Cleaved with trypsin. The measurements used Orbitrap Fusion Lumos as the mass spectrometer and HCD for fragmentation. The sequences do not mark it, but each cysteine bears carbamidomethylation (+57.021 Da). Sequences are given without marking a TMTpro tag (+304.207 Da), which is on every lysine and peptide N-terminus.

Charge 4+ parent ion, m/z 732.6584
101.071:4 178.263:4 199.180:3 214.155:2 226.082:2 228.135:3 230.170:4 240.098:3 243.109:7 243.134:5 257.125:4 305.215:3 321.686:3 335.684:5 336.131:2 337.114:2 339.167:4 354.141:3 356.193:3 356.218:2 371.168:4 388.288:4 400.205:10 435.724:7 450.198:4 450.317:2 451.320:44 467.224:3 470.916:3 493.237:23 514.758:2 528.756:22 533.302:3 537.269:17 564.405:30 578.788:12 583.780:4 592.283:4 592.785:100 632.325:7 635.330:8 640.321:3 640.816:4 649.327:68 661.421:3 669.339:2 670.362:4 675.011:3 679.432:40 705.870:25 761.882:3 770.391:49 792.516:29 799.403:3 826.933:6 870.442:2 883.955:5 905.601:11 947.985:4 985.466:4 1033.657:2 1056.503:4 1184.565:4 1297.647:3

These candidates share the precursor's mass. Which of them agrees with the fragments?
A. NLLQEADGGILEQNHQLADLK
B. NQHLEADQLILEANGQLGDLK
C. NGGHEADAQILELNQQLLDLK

Chosen: C (NGGHEADAQILELNQQLLDLK). Match counts for b and y ions: 3 for A, 3 for B and 26 for C.

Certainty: 99%
Matched peaks:
101.071,imm(Q)
228.135,internal LN
243.109,internal NQ
243.134,internal LE
257.125,internal QQ
305.215,tag ion
335.684,b4 2+
356.193,internal LNQ
356.218,internal ILE
371.168,internal NQQ
400.205,b5 2+
435.724,b6 2+
451.320,y1
493.237,b7 2+
528.756,b8 2+
533.302,b3
564.405,y2
583.780,b9-H2O 2+
592.785,b9 2+
640.321,b10-H2O 2+
640.816,b10-NH3 2+
649.327,b10 2+
661.421,y3-H2O
670.362,b4
679.432,y3
705.870,b11 2+
761.882,b12-NH3 2+
770.391,b12 2+
792.516,y4
799.403,b5
826.933,b13 2+
870.442,b6
883.955,b14 2+
905.601,y5
947.985,b15 2+
985.466,b7
1033.657,y6
1056.503,b8
1184.565,b9
1297.647,b10